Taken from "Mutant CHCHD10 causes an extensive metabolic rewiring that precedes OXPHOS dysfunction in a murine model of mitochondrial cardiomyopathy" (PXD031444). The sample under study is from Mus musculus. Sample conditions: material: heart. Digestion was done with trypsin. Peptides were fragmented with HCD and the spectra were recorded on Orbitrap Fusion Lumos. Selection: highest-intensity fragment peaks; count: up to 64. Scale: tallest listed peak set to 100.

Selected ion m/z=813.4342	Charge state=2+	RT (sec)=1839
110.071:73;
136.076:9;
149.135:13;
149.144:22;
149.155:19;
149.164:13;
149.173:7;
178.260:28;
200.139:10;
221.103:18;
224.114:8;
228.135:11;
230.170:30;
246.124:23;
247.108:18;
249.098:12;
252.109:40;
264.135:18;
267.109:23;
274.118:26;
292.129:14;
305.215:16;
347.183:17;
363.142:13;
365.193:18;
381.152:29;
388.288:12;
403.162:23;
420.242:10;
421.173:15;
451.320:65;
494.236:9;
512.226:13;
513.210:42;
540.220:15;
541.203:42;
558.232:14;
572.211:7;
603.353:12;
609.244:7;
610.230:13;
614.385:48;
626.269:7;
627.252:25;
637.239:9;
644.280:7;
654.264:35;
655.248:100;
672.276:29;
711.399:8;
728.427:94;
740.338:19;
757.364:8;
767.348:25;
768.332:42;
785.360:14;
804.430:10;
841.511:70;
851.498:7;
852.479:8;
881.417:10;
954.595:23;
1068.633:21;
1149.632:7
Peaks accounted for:
- y1, 451.320
- y2, 614.385
- y3, 728.427
- y4, 841.511
- y5, 954.595
- y6, 1068.633
- y7++, 603.353
- b2, 292.129
- b3, 421.173
- b4, 558.232
- b5, 672.276
- b6, 785.360
- y3-NH3, 711.399
- b2-H2O, 274.118
- b3-H2O, 403.162
- b4-H2O, 540.220
- b4-NH3, 541.203
- b5-H2O, 654.264
- b5-NH3, 655.248
- b6-H2O, 767.348
- b6-NH3, 768.332
- b7-NH3, 881.417
- a2, 264.135
- a5, 644.280
- a6, 757.364
- prec-H2O++, 804.430
- internal NI-CO, 200.139
- internal HN-CO, 224.114
- internal NI, 228.135
- internal EH-H2O, 249.098
- internal HN, 252.109
- internal EH, 267.109
- internal EHN-H2O, 363.142
- internal HNI, 365.193
- internal EHN, 381.152
- internal EHNI, 494.236
- Imm-H, 110.071
- Imm-Y, 136.076
- whole tag, 305.215
Candidates, best first: {"QYEHNIINYK(+304.21)": 0.99}
Error: +0.3 ppm
Matched intensity: 73%
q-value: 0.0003